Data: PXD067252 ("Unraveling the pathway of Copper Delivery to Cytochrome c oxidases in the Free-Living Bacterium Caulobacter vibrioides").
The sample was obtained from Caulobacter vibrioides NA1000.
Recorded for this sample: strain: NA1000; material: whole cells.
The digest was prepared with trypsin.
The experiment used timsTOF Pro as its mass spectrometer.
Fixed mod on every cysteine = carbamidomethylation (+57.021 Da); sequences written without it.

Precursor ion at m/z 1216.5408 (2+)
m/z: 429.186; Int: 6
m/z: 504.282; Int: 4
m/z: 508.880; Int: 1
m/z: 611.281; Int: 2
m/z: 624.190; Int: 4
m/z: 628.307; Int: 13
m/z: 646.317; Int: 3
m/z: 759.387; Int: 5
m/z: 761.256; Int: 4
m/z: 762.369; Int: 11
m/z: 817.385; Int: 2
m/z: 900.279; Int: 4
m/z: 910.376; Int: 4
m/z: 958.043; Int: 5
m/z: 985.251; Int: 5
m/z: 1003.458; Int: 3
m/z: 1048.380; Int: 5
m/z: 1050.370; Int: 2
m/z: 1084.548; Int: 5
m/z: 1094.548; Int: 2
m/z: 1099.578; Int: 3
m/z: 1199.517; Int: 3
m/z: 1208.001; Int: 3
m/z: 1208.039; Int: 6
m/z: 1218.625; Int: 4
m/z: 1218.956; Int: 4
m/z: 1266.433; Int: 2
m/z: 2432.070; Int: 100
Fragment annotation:
- 429.186: b4-17
- 504.282: y4
- 628.307: b6-18
- 646.317: b6
- 762.369: y6
- 817.385: b8
- 1003.458: b10
- 1208.039: parent-17^2
- 2432.070: parent
Top hit: QAVM[Oxidation]TVGNGEGNYFADEETLDR
P(correct): 60%